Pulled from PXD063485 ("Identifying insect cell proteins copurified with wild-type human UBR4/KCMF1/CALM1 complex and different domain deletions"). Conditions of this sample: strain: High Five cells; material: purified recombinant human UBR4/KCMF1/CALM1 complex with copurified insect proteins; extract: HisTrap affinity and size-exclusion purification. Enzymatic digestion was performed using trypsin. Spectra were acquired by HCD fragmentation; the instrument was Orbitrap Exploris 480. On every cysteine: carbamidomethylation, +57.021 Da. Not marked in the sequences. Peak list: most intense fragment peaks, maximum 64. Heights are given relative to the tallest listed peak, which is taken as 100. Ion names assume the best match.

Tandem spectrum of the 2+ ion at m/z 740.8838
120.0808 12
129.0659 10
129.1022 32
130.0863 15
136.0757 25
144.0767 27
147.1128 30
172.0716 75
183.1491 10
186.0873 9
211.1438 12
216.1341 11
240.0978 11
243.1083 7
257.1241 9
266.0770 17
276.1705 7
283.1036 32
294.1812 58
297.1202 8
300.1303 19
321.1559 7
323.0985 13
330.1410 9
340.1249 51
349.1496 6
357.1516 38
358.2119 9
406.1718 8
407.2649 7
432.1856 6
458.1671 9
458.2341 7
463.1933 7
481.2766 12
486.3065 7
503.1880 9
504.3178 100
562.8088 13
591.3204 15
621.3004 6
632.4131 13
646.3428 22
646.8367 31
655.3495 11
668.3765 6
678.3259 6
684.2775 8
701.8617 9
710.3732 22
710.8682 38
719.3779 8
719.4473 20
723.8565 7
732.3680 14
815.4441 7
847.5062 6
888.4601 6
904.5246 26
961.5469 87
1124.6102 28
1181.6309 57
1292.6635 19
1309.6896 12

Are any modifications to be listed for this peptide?
Yes. Modification list: carbamylation on the N-terminus.

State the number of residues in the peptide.
A total of 13 residues.

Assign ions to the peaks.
[(147.1128, "y1"), (294.1812, "y2"), (407.2649, "y3"), (504.3178, "y4"), (632.4131, "y5"), (719.4473, "y6"), (847.5062, "y7"), (904.5246, "y8"), (961.5469, "y9"), (481.2766, "y9(2+)"), (1124.6102, "y10"), (562.8088, "y10(2+)"), (1181.6309, "y11"), (591.3204, "y11(2+)"), (1309.6896, "y12"), (655.3495, "y12(2+)"), (172.0716, "b1"), (300.1303, "b2"), (357.1516, "b3"), (129.1022, "y1-18"), (130.0863, "y1-17"), (276.1705, "y2-18"), (486.3065, "y4-18"), (1292.6635, "y12-17"), (646.3428, "y12-18(2+)"), (646.8367, "y12-17(2+)"), (283.1036, "b2-17"), (340.1249, "b3-17"), (503.1880, "b4-17"), (144.0767, "a1"), (732.3680, "p-17(2+)"), (183.1491, "int PI-28"), (186.0873, "int QG"), (211.1438, "int PI"), (216.1341, "int SK"), (243.1083, "int GGQ"), (330.1410, "int GGQS"), (349.1496, "int QGY"), (358.2119, "int PIF"), (406.1718, "int QGYG"), (120.0808, "imm F"), (136.0757, "imm Y")]

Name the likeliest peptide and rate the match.
[Carbamyl]-QQGYGGQSKPIFK 85%

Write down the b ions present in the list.
b1, b2 and b3.

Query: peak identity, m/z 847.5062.
You are looking at y7 at m/z 847.5062, which corresponds to the last 7 residues (QSKPIFK), charge 1+.

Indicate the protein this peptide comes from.
60S ribosomal protein L44 (LOC113497181, A0A7E5VVU2), residues 45 to 57.